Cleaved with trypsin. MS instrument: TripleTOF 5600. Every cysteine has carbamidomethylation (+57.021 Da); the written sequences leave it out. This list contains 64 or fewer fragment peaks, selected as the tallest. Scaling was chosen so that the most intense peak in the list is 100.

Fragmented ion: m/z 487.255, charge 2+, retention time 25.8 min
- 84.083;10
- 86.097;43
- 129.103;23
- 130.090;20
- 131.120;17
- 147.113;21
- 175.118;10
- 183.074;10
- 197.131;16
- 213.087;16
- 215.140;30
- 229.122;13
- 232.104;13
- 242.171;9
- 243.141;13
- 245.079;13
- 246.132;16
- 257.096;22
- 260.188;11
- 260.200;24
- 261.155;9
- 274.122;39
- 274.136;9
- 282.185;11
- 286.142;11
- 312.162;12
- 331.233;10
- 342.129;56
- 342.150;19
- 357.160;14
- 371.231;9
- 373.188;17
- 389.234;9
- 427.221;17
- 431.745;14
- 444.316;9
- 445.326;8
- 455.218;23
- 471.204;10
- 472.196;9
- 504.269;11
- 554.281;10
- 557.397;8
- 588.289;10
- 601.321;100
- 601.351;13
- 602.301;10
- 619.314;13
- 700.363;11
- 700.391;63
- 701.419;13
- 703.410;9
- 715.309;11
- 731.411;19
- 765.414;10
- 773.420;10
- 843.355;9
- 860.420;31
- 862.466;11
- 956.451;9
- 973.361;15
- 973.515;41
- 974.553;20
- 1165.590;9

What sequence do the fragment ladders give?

For precursor m/z 487.255 and charge 2+: neutral mass 972.495 Da.

y ladder, starting at 19.018 for water plus a proton, read from the C-terminus:
y1 147.113: +128.095 = K
y2 260.200: +113.087 = L/I
y4 504.269: +244.069 = a mass that would fit D + E, or M(+15.99) + P
y5 601.321: +97.052 = P
y6 700.391: +99.070 = V
y7 860.420: +160.029 = C(+57.02)
Subtract the last y ion from the whole peptide (MH+): 113.08 = L/I

b ladder, starting at 1.007 for a proton, read from the N-terminus:
b2 274.122: +273.115 = a mass that would fit C(+57.02) + L/I, or S + W
b3 373.188: +99.066 = V

Combined: LCVP{244.069}LK. These steps give only the mass of each gap. L = Leu or Ile.

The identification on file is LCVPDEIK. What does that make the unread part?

DE weighs 244.070, for the gap of 244.069.
The whole peptide comes to 972.495 Da, against 972.495 measured.

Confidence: 0.99
Fragment annotation:
601.321,y5
700.391,y6
342.129,internal PDE
86.097,L/I immonium
973.515,prec
274.122,b2
860.420,y7
260.200,y2
455.218,internal PDEI
129.103,y1-H2O
147.113,y1
373.188,b3
357.160,internal CVP
504.269,y4
84.083,K-NH3 immonium
371.231,y3-H2O